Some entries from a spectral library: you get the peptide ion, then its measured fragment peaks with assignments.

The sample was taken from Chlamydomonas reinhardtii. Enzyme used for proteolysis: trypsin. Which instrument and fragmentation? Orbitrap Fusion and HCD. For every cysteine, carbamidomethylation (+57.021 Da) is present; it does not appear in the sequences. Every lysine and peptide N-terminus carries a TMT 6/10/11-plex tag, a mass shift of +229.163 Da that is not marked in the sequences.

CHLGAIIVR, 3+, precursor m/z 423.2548
  110.071(0.15) (H immonium)
  116.071(0.02)
  142.097(0.02)
  157.134(0.02)
  158.093(0.04) (y1-NH3)
  171.113(0.03) (int. LG)
  173.150(0.02)
  173.472(0.02)
  175.119(0.22) (y1)
  185.165(0.03) (int. IV-CO)
  199.180(0.02)
  204.632(0.04)
  213.160(0.04) (int. IV)
  230.170(0.08) (cleaved tag)
  241.623(0.04)
  242.150(0.16) (int. LGA)
  247.198(0.02)
  249.635(0.04)
  250.136(0.91)
  251.135(0.04)
  257.161(0.09) (y2-NH3)
  264.134(0.19) (b2++)
  268.108(0.03)
  274.187(0.07) (y2)
  299.191(0.03)
  306.678(0.06)
  320.676(0.05) (b3++)
  327.239(0.04)
  349.187(0.16) (b4++)
  355.234(0.08) (int. LGAI)
  362.206(0.11) (a1)
  370.246(0.06) (y3-NH3)
  370.707(0.02)
  372.284(0.02)
  376.277(0.02)
  380.737(0.04)
  381.239(0.34)
  384.705(0.09) (b5++)
  387.272(0.17) (y3)
  389.199(0.02)
  390.201(0.42) (b1)
  400.276(0.02)
  413.752(0.07)
  427.248(0.02)
  436.249(0.05)
  441.248(0.02) (b6++)
  473.271(0.03)
  474.275(0.03)
  499.266(0.29) (a2)
  500.356(0.16) (y4)
  526.257(0.03)
  527.261(0.81) (b2)
  571.394(0.18) (y5)
  587.361(0.03)
  605.361(0.03)
  606.355(0.04)
  611.394(0.02) (y6-NH3)
  628.415(1.00) (y6)
  669.367(0.02) (a4)
  687.369(0.03)
  689.390(0.05)
  697.364(0.04) (b4)
  741.502(0.15) (y7)
  768.406(0.06) (b5)
Estimated probability: 99%

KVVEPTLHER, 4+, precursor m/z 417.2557
  110.071(0.19) (H immonium)
  117.066(0.08)
  120.081(0.10)
  144.077(0.04)
  171.113(0.04)
  175.119(0.24) (y1)
  185.129(0.05)
  212.139(0.08)
  221.114(0.18) (y3++)
  230.150(0.46)
  230.171(0.16) (cleaved tag)
  237.168(0.06)
  248.181(0.03)
  251.151(0.04) (int. LH)
  258.145(0.15)
  267.109(0.05) (int. HE)
  267.684(0.08)
  277.656(0.04) (y4++)
  280.220(0.04)
  294.218(0.07) (b1++)
  299.197(0.03)
  304.162(0.19) (y2)
  329.754(0.15)
  343.254(0.07)
  343.752(0.29) (b2++)
  356.241(0.03)
  376.276(0.19)
  376.707(0.05) (y6++)
  379.290(0.15)
  387.292(0.14)
  392.787(0.04)
  393.286(0.47) (b3++)
  400.276(0.03)
  406.186(0.04)
  412.754(0.05) (prec-H2O++++)
  413.005(0.04) (prec-NH3++++)
  424.195(0.08) (y3-NH3)
  432.312(0.03)
  441.221(0.55) (y3)
  443.810(0.31)
  457.306(0.07)
  457.808(1.00) (b4++)
  463.308(0.51)
  473.329(0.23)
  506.335(0.17) (b5++)
  534.356(0.04)
  534.848(0.10)
  542.861(0.14)
  547.853(0.18) (b6-H2O++)
  554.305(0.31) (y4)
  556.859(0.24) (b6++)
  562.355(0.07)
  575.396(0.03)
  576.393(0.65)
  588.350(0.04)
  613.402(0.03) (b7++)
  655.355(0.17) (y5)
  677.378(0.05)
  680.384(0.03)
  689.481(0.03)
  752.406(0.11) (y6)
  757.480(0.03)
  759.492(0.04)
  914.612(0.04) (b4)
Estimated probability: 99%

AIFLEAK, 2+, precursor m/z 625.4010
  136.076(0.04)
  173.150(0.04)
  173.475(0.04)
  176.160(0.10)
  183.150(0.03)
  188.160(0.04)
  211.144(0.04)
  230.170(0.69) (cleaved tag)
  273.212(0.05) (a1)
  301.207(0.13) (b1)
  315.259(0.28)
  343.254(0.55)
  376.276(0.10) (y1)
  386.296(0.03) (a2)
  414.292(0.11) (b2)
  433.297(0.06)
  447.314(0.08) (y2)
  453.788(0.04)
  464.816(0.02)
  473.329(0.02)
  505.320(0.05)
  553.392(0.05)
  561.362(0.09) (b3)
  571.882(0.04)
  572.373(0.05)
  576.356(0.07) (y3)
  596.363(0.12)
  597.366(0.13)
  604.389(0.05)
  616.397(0.05) (prec-H2O++)
  619.364(0.06)
  652.461(0.06)
  653.462(0.09)
  662.369(0.04)
  674.446(0.06) (b4)
  676.406(0.02)
  677.406(0.03)
  689.442(0.07) (y4)
  695.431(0.07)
  696.433(0.09)
  749.444(0.03)
  803.488(0.09) (b5)
  808.511(0.02)
  809.519(0.05)
  815.507(0.04)
  816.529(0.07)
  829.426(0.10)
  836.508(0.14) (y5)
  874.532(0.03) (b6)
  888.547(0.04)
  889.545(0.13)
  905.568(0.32)
  906.571(1.00)
  942.510(0.03)
  949.595(0.09) (y6)
  962.512(0.03)
  1018.652(0.03)
  1019.654(0.16)
  1074.655(0.05)
  1090.685(0.05)
  1091.687(0.43)
  1092.675(0.38)
  1095.679(0.20)
  1115.625(0.02)
Estimated probability: 99%

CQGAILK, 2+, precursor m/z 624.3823
  110.071(0.05)
  120.080(0.10)
  136.076(0.07)
  149.044(0.10)
  156.122(0.05)
  167.056(0.20)
  173.150(0.05)
  173.474(0.20)
  175.119(0.13)
  176.160(0.05)
  221.084(0.17)
  225.043(0.40)
  230.171(0.66) (cleaved tag)
  239.095(0.62)
  240.095(0.05)
  248.180(0.12)
  295.103(0.20)
  299.062(0.33)
  313.113(0.09)
  362.207(0.07) (a1)
  369.123(0.12)
  376.276(0.53) (y1)
  390.201(0.13) (b1)
  463.308(0.05)
  473.331(0.05)
  484.269(0.05)
  489.361(0.10) (y2)
  505.227(0.05)
  515.815(0.05)
  518.262(0.08) (b2)
  539.339(0.16)
  540.350(0.05)
  575.276(0.16) (b3)
  592.006(0.27)
  592.338(0.17)
  597.339(0.12)
  597.675(0.06)
  602.450(0.07) (y3)
  608.362(0.16)
  614.849(0.10)
  615.388(0.21)
  615.877(0.15) (prec-NH3++)
  616.363(0.07)
  618.334(0.10)
  646.318(0.27) (b4)
  715.347(0.05)
  730.510(0.17) (y5)
  733.363(0.06)
  755.428(0.07)
  759.406(0.20) (b5)
  808.939(0.05)
  856.470(0.06)
  856.997(0.07)
  857.990(0.13)
  858.579(0.18)
  872.492(0.16) (b6)
  905.453(0.08)
  991.459(0.05)
  1018.591(0.21)
  1072.599(0.10)
  1075.627(0.08)
  1089.607(0.09)
  1090.629(1.00)
  1092.641(0.62)
Estimated probability: 99%